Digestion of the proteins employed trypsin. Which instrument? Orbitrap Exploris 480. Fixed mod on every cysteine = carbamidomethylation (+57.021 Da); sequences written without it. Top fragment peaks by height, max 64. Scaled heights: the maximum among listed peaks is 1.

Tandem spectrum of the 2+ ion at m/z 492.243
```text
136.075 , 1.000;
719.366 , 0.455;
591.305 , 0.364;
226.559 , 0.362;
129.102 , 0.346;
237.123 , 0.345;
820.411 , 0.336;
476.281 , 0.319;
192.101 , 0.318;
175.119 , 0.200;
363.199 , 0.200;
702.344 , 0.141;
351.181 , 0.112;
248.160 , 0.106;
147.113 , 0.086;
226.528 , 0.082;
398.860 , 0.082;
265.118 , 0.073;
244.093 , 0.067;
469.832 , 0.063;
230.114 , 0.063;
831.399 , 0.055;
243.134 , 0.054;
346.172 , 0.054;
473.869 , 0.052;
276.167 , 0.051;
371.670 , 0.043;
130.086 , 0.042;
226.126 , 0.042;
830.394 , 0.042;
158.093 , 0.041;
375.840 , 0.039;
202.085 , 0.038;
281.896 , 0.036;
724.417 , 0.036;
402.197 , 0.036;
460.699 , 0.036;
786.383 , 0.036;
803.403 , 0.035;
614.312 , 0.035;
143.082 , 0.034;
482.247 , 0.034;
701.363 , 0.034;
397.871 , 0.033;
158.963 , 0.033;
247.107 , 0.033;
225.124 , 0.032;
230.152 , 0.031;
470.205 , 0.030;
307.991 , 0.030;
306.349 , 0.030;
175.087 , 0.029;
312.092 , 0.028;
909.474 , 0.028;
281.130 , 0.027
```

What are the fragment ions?
y1 +R = 175.119; y2 +T = 276.167; y3 +S = 363.199; y4 +I = 476.281; y5 +D = 591.305; y6 +Q = 719.366; y7 +T = 820.411; b2 +YT = 265.118; y1-NH3 = 158.093; y3-NH3 = 346.172; y6-H2O = 701.363; y6-NH3 = 702.344; y6-H2O²⁺ = 351.181; y7-NH3²⁺ = 402.197; b2-H2O = 247.107; a2 = 237.123; TQ internal = 230.114; QD internal = 244.093; imm. Y = 136.075

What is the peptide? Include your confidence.
1. YTQDISTR, probability 99%

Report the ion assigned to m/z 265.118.
m/z 265.118 = b2; the first 2 residues (YT), charge 1+.

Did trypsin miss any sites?
No.

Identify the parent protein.
Cystathionine gamma-synthase (FOMPIDRAFT_1117792, S8FNA6, Fomitopsis schrenkii), residues 66 to 73.

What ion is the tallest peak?
m/z: 136.075 | Ion: imm. Y | Description: the immonium ion of tyrosine